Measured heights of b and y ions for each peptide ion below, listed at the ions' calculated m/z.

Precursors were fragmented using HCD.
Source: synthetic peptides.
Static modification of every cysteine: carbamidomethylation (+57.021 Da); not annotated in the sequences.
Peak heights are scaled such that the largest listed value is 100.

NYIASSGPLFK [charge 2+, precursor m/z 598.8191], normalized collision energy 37
mz 147.113, abundance 13, ion y1
mz 278.114, abundance 79, ion b2
mz 294.181, abundance 53, ion y2
mz 391.198, abundance 47, ion b3
mz 407.265, abundance 4, ion y3
mz 504.318, abundance 43, ion y4
mz 561.340, abundance 37, ion y5
mz 648.372, abundance 32, ion y6
mz 735.404, abundance 53, ion y7
mz 806.441, abundance 100, ion y8
mz 919.525, abundance 51, ion y9

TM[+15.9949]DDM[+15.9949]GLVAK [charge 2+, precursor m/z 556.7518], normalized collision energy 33
mz 147.113, abundance 72, ion y1
mz 218.150, abundance 100, ion y2
mz 244.166, abundance 3, ion y5(2+)
mz 249.090, abundance 34, ion b2
mz 317.218, abundance 48, ion y3
mz 364.117, abundance 12, ion b3
mz 430.302, abundance 5, ion y4
mz 479.144, abundance 7, ion b4
mz 487.324, abundance 29, ion y5
mz 506.228, abundance 11, ion y9(2+)
mz 634.359, abundance 27, ion y6
mz 683.201, abundance 9, ion b6
mz 749.386, abundance 29, ion y7
mz 796.285, abundance 7, ion b7
mz 864.413, abundance 92, ion y8
mz 1011.449, abundance 6, ion y9

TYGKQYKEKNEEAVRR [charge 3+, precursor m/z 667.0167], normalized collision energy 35
mz 175.119, abundance 17, ion y1
mz 251.166, abundance 6, ion y4(2+)
mz 265.118, abundance 12, ion b2
mz 315.688, abundance 7, ion y5(2+)
mz 322.140, abundance 4, ion b3
mz 437.230, abundance 3, ion y7(2+)
mz 450.235, abundance 1, ion b4
mz 501.278, abundance 12, ion y8(2+)
mz 565.799, abundance 10, ion y9(2+)
mz 578.293, abundance 6, ion b5
mz 629.847, abundance 20, ion y10(2+)
mz 711.378, abundance 51, ion y11(2+)
mz 741.357, abundance 3, ion b6
mz 759.411, abundance 3, ion y6
mz 775.408, abundance 58, ion y12(2+)
mz 839.455, abundance 12, ion y13(2+)
mz 867.966, abundance 100, ion y14(2+)
mz 873.454, abundance 1, ion y7
mz 912.966, abundance 4, ion b15(2+)
mz 949.498, abundance 6, ion y15(2+)
mz 1001.549, abundance 3, ion y8

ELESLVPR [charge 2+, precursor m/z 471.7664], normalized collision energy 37
mz 175.119, abundance 32, ion y1
mz 243.134, abundance 13, ion b2
mz 272.172, abundance 100, ion y2
mz 371.240, abundance 45, ion y3
mz 484.324, abundance 31, ion y4
mz 571.356, abundance 91, ion y5
mz 700.399, abundance 64, ion y6
mz 813.483, abundance 3, ion y7

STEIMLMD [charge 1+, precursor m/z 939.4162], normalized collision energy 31
mz 189.087, abundance 14, ion b2
mz 265.085, abundance 33, ion y2
mz 318.130, abundance 95, ion b3
mz 431.214, abundance 100, ion b4
mz 562.254, abundance 43, ion b5
mz 675.338, abundance 12, ion b6

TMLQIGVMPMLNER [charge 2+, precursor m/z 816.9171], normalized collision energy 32
mz 175.119, abundance 9, ion y1
mz 233.095, abundance 35, ion b2
mz 304.162, abundance 3, ion y2
mz 346.180, abundance 15, ion b3
mz 418.204, abundance 2, ion y3
mz 474.238, abundance 16, ion b4
mz 587.322, abundance 3, ion b5
mz 644.344, abundance 2, ion b6
mz 759.382, abundance 44, ion y6
mz 890.422, abundance 36, ion y7
mz 989.491, abundance 14, ion y8
mz 1046.512, abundance 100, ion y9
mz 1159.596, abundance 42, ion y10
mz 1287.655, abundance 12, ion y11
mz 1400.739, abundance 3, ion y12

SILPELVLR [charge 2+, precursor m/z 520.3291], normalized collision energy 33
mz 175.119, abundance 6, ion y1
mz 201.123, abundance 49, ion b2
mz 288.203, abundance 2, ion y2
mz 314.207, abundance 6, ion b3
mz 363.729, abundance 59, ion y6(2+)
mz 387.271, abundance 3, ion y3
mz 420.271, abundance 10, ion y7(2+)
mz 500.355, abundance 12, ion y4
mz 629.398, abundance 12, ion y5
mz 726.451, abundance 100, ion y6
mz 839.535, abundance 25, ion y7

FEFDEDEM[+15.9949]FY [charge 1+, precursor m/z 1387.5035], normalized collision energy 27
mz 182.081, abundance 2, ion y1
mz 277.118, abundance 100, ion b2
mz 329.150, abundance 42, ion y2
mz 424.187, abundance 24, ion b3
mz 476.185, abundance 85, ion y3
mz 539.214, abundance 58, ion b4
mz 605.228, abundance 23, ion y4
mz 668.256, abundance 57, ion b5
mz 720.255, abundance 14, ion y5
mz 783.283, abundance 92, ion b6
mz 849.297, abundance 9, ion y6
mz 912.326, abundance 76, ion b7
mz 964.324, abundance 5, ion y7
mz 1059.361, abundance 64, ion b8
mz 1111.392, abundance 13, ion y8
mz 1206.430, abundance 23, ion b9
mz 1240.435, abundance 2, ion y9

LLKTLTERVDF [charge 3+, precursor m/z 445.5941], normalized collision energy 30
mz 166.086, abundance 48, ion y1
mz 227.175, abundance 16, ion b2
mz 281.113, abundance 12, ion y2
mz 355.270, abundance 5, ion b3
mz 383.690, abundance 3, ion y6(2+)
mz 456.318, abundance 18, ion b4
mz 478.300, abundance 10, ion b8(2+)
mz 536.283, abundance 19, ion y4
mz 554.803, abundance 79, ion y9(2+)
mz 569.402, abundance 7, ion b5
mz 585.348, abundance 19, ion b10(2+)
mz 611.346, abundance 51, ion y10(2+)
mz 665.325, abundance 65, ion y5
mz 766.373, abundance 81, ion y6
mz 879.457, abundance 38, ion y7
mz 980.505, abundance 100, ion y8